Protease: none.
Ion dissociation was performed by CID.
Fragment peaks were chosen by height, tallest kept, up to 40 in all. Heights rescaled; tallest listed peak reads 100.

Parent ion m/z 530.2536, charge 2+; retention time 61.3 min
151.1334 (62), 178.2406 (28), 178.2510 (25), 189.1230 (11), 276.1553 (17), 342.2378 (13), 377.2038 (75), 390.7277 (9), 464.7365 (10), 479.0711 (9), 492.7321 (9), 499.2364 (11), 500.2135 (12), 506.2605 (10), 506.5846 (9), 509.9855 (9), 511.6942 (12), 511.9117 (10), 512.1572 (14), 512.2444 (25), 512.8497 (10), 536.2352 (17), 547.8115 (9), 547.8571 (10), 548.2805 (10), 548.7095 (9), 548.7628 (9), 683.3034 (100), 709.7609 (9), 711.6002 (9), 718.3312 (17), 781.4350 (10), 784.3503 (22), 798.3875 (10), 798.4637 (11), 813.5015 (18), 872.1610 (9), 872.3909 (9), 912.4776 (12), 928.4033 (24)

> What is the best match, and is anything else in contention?
SPTSYFTSGL (confident)

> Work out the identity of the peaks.
683.30 → b_6
377.20 → y_4
928.40 → b_9
784.35 → b_7
536.24 → b_5
276.16 → y_3
189.12 → y_2
506.26 → y_5-H2O

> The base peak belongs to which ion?
Assignment for m/z 683.3034: b_6, i.e. the first 6 residues (SPTSYF), charge 1+.

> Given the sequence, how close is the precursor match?
The m/z should be 530.2533 in theory, so the error is +0.6 ppm.

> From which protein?
Ribonucleoprotein PTB-binding 1 (RAVER1, Q8IY67), residues 487 to 496.